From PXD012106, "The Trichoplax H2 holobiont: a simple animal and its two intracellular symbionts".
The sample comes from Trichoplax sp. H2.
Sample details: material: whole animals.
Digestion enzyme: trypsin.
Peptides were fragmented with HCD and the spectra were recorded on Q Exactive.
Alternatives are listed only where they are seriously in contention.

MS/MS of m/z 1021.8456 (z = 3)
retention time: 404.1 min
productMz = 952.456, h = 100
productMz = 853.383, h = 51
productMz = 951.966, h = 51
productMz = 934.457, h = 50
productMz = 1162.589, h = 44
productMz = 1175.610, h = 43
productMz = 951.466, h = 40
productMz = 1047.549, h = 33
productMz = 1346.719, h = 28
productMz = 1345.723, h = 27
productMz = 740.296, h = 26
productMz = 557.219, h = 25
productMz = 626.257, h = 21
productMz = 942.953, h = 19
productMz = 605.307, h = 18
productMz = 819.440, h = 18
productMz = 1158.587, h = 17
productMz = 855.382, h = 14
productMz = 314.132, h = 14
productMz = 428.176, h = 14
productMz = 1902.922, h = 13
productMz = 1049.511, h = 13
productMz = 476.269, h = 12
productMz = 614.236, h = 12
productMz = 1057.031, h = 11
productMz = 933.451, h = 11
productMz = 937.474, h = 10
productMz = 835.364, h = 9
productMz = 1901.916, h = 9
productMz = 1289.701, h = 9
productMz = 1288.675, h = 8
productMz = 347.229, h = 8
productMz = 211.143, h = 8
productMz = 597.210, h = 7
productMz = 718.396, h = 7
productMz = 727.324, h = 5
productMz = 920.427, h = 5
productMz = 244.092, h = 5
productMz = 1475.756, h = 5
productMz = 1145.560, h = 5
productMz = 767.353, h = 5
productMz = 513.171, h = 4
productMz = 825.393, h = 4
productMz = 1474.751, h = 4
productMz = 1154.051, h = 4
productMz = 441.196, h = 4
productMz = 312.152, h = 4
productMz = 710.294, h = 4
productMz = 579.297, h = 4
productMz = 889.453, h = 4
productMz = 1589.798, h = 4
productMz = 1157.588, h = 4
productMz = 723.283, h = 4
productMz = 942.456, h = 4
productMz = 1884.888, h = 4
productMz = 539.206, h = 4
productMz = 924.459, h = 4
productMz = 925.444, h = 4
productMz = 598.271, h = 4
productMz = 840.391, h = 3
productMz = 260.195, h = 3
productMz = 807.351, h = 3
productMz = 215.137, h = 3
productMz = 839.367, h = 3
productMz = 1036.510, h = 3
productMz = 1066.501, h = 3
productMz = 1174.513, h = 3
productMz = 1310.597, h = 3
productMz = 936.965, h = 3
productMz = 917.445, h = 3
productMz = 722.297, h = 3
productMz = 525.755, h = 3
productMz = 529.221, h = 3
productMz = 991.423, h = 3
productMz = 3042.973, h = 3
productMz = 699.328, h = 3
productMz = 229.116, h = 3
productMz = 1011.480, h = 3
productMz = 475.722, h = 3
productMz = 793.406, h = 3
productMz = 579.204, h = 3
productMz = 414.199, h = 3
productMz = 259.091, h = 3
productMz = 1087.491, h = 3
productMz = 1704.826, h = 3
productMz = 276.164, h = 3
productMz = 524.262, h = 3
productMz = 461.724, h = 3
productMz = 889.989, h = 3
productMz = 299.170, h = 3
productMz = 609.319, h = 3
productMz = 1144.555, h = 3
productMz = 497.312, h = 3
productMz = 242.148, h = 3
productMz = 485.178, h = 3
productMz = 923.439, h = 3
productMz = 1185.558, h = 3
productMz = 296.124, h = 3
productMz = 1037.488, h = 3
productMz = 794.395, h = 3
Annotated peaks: [(260.195, "y2 +LK"), (347.229, "y3 +S"), (476.269, "y4 +E"), (605.307, "y5 +E"), (718.396, "y6 +L"), (819.440, "y7 +T"), (934.457, "y8 +D"), (1047.549, "y9 +I"), (1175.610, "y10 +Q"), (1288.675, "y11 +I"), (1345.723, "y12 +G"), (1474.751, "y13 +E"), (1901.916, "y17"), (951.466, "y17 2+"), (513.171, "b4"), (626.257, "b5 +L"), (740.296, "b6 +N"), (853.383, "b7 +I"), (952.456, "b8 +V"), (1049.511, "b9 +P"), (1162.589, "b10 +I"), (917.445, "y8-NH3"), (1157.588, "y10-H2O"), (1158.587, "y10-NH3"), (579.297, "y10-H2O 2+"), (1884.888, "y17-NH3"), (942.456, "y17-H2O 2+"), (942.953, "y17-NH3 2+"), (722.297, "b6-H2O"), (723.283, "b6-NH3"), (835.364, "b7-H2O"), (1144.555, "b10-H2O"), (1145.560, "b10-NH3"), (485.178, "a4"), (825.393, "a7"), (924.459, "a8"), (211.143, "int. PI"), (215.137, "int. TL"), (229.116, "int. ID"), (242.148, "int. IQ"), (244.092, "int. NE"), (259.091, "int. EE"), (296.124, "int. PTD-H2O"), (299.170, "int. GIQ"), (314.132, "int. PTD"), (414.199, "int. NEGI"), (428.176, "int. PTDN"), (557.219, "int. PTDNE"), (614.236, "int. PTDNEG"), (951.966, "y17 2+ M+1"), (1346.719, "y12 M+1"), (1475.756, "y13 M+1"), (1902.922, "y17 M+1")]
Interpretation: EDMHLNIVPIPTDNEGIQIDTLEESLK [very high]
Mods: none
Molecular formula: C132H215N33O48S
Mass error: +1.0 ppm
Explained intensity: 80%
Cleavages seen: 19 of 26
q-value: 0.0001
Source protein: Aminotransferase class I/classII large domain-containing protein (TRIADDRAFT_53439, B3RP84)
Location: 125-151
Precursor neutral mass: 3062.515 Da
Order taken from the database: E1-H4, P11-N14, L26-K27